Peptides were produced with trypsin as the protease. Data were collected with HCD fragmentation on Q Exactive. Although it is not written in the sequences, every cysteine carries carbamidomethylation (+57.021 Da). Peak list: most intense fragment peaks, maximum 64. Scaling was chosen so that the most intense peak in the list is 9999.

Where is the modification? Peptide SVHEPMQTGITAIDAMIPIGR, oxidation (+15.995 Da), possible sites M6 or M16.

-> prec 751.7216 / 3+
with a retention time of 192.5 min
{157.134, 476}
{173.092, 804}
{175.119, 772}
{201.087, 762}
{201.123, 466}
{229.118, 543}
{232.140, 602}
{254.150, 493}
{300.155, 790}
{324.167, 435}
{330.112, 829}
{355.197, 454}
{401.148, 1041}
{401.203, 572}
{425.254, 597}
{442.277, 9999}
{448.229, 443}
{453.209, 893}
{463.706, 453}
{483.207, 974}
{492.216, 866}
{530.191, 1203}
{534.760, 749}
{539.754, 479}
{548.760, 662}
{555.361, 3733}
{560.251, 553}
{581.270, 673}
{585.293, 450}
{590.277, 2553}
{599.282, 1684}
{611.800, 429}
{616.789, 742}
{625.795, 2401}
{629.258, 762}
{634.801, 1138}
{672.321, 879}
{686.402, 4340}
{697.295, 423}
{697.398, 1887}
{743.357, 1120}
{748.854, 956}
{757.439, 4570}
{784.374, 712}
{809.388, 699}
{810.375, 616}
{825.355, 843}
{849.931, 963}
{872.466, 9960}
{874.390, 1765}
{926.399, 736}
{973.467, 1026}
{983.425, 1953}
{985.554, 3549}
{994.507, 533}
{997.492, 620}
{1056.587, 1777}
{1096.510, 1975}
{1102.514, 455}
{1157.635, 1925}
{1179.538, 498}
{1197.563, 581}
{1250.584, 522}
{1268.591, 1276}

The location is M6: SVHEPM[Oxidation]QTGITAIDAMIPIGR. Checked against y6 at 686.402, y7 at 757.439 and y8 at 872.466: M6 fits, no fit for M16.

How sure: near certain, 99%
Peak labels: TA internal (173.092), y1 (175.119), ID-CO internal (201.123), ID internal (229.118), y2 (232.140), AID internal (300.155), b3 (324.167), TAID internal (401.203), y4-NH3 (425.254), y4 (442.277), b4 (453.209), b8 2+ (463.706), b9-H2O 2+ (483.207), b9 2+ (492.216), b10-H2O 2+ (539.754), b10 2+ (548.760), y5 (555.361), b11-H2O 2+ (590.277), b11 2+ (599.282), b12-H2O 2+ (625.795), b12 2+ (634.801), y6 (686.402), b6 (697.295), b14 2+ (748.854), y7 (757.439), b15 2+ (784.374), b7 (825.355), y8 (872.466), b8 (926.399), b9 (983.425), y9 (985.554), y10 (1056.587), b10 (1096.510), y11 (1157.635), b11-H2O (1179.538), b11 (1197.563), b12-H2O (1250.584), b12 (1268.591)